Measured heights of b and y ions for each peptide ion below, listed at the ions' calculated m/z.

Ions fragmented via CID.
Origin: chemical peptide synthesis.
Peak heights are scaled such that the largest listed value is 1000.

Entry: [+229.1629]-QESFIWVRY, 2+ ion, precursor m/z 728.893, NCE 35
338.182 [50] <y2>;
358.229 [220] <b1>;
437.251 [40] <y3>;
442.245 [10] <y6(2+)>;
487.271 [310] <b2>;
574.303 [170] <b3>;
623.330 [170] <y4>;
638.356 [1000] <b8(2+)>;
721.372 [400] <b4>;
736.414 [60] <y5>;
834.456 [730] <b5>;
883.482 [90] <y6>;
970.515 [400] <y7>;
1020.535 [360] <b6>;
1099.557 [250] <y8>;
1119.604 [200] <b7>

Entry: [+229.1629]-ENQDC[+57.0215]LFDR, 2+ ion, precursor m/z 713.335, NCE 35
290.146 [20] <y2>;
359.213 [190] <b1>;
437.214 [50] <y3>;
473.256 [180] <b2>;
534.232 [100] <y8(2+)>;
550.298 [80] <y4>;
601.314 [300] <b3>;
716.341 [140] <b4>;
825.356 [100] <y6>;
876.372 [280] <b5>;
953.415 [70] <y7>;
989.456 [340] <b6>;
1067.458 [330] <y8>;
1136.524 [190] <b7>;
1251.551 [1000] <b8>

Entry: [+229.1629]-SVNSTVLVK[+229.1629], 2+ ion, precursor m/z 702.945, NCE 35
317.202 [280] <b1>;
376.276 [1000] <y1>;
416.271 [210] <b2>;
475.344 [540] <y2>;
530.314 [360] <b3>;
588.428 [900] <y3>;
617.346 [260] <b4>;
687.497 [530] <y4>;
718.393 [380] <b5>;
788.544 [340] <y5>;
817.462 [800] <b6>;
875.576 [390] <y6>;
930.546 [910] <b7>;
989.619 [610] <y7>;
1029.614 [870] <b8>;
1088.688 [260] <y8>

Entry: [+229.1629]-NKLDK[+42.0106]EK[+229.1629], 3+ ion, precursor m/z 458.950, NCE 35
188.642 [30] <y1(2+)>;
236.658 [50] <b2(2+)>;
253.163 [20] <y2(2+)>;
293.200 [170] <b3(2+)>;
338.216 [430] <y3(2+)>;
344.213 [20] <b1>;
350.713 [210] <b4(2+)>;
376.276 [1000] <y1>;
395.729 [590] <y4(2+)>;
435.766 [770] <b5(2+)>;
452.271 [330] <y5(2+)>;
472.308 [730] <b2>;
500.287 [280] <b6(2+)>;
505.318 [840] <y2>;
585.392 [330] <b3>;
675.424 [300] <y3>;
700.419 [210] <b4>;
790.451 [220] <y4>

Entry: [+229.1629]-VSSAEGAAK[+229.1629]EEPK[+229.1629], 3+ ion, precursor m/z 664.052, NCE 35
301.689 [100] <y3(2+)>;
329.239 [160] <b1>;
376.276 [160] <y1>;
416.271 [70] <b2>;
473.328 [790] <y2>;
503.303 [100] <b3>;
544.839 [120] <y5(2+)>;
574.340 [110] <b4>;
580.358 [170] <y6(2+)>;
602.371 [160] <y3>;
615.877 [80] <y7(2+)>;
630.372 [330] <b9(2+)>;
644.387 [310] <y8(2+)>;
694.893 [440] <b10(2+)>;
703.382 [240] <b5>;
708.909 [100] <y9(2+)>;
731.414 [180] <y4>;
744.427 [130] <y10(2+)>;
759.414 [1000] <b11(2+)>;
760.404 [240] <b6>;
787.943 [180] <y11(2+)>;
807.941 [70] <b12(2+)>;
831.441 [930] <b7>;
902.478 [100] <b8>;
1088.672 [30] <y5>;
1159.709 [20] <y6>;
1259.736 [20] <b9>;
1287.767 [20] <y8>;
1388.779 [10] <b10>;
1517.821 [30] <b11>

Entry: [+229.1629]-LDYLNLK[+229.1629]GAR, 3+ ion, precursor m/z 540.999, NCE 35
175.119 [62] <y1>;
246.156 [12] <y2>;
303.178 [25] <y3>;
330.721 [25] <y4(2+)>;
343.254 [49] <b1>;
387.263 [49] <y5(2+)>;
444.285 [49] <y6(2+)>;
458.281 [617] <b2>;
500.827 [37] <y7(2+)>;
582.359 [1000] <y8(2+)>;
621.345 [161] <b3>;
639.872 [123] <y9(2+)>;
660.435 [370] <y4>;
688.421 [235] <b8(2+)>;
723.940 [358] <b9(2+)>;
734.429 [346] <b4>;
848.472 [86] <b5>;
887.562 [12] <y6>;
961.556 [12] <b6>